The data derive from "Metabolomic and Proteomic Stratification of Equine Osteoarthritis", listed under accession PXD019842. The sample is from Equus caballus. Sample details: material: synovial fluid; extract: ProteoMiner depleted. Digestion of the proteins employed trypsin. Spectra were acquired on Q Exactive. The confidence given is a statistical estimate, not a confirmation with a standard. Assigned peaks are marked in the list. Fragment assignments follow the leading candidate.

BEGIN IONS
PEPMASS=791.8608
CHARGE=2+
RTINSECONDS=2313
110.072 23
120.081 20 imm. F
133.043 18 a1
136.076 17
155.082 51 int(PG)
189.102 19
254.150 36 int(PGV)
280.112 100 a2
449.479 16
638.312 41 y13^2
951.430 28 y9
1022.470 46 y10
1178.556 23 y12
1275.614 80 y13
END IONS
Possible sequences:
1. C(cam)FPGVAC(cam)TQTASGAR	0.90
Theoretical neutral mass: 1581.7028 Da
Mass error: +2.7 ppm
Explained intensity: 86%
Backbone bonds with an ion: 4 of 14
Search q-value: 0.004
Protein match: Cartilage oligomeric matrix protein (COMP, F6U3D3)
Protein positions: 100-114
Precursor neutral mass: 1581.707 Da
Peptide ends: one end was not made by the enzyme